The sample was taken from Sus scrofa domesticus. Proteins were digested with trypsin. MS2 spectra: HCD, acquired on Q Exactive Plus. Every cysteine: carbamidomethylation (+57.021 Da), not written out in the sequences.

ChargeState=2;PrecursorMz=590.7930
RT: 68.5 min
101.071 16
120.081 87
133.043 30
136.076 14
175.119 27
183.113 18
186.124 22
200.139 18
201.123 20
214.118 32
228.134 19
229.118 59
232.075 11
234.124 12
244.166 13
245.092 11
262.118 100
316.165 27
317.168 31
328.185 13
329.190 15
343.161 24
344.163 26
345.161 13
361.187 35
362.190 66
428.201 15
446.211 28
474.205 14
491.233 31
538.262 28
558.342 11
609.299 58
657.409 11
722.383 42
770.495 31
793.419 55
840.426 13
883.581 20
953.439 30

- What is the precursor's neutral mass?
  The expression (m/z − 1.00728) × 2 evaluates to 1179.571 Da.

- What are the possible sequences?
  {"GGLCALATFDR": "high"}

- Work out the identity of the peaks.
  120.08 is imm F, 609.30 is y5, 793.42 is y7, 722.38 is y6, 133.04 is imm C(cam), 538.26 is y4, 175.12 is y1, 228.13 is b3, 200.14 is a3, 345.16 is internal LCA

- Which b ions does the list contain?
  b3.

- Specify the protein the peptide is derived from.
  COP9 signalosome complex subunit 1 (GPS1, A0A0B8RSV6), residues 289 to 299.

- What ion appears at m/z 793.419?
  The peak at m/z 793.419 belongs to y7, i.e. the last 7 residues (ALATFDR), charge 1+.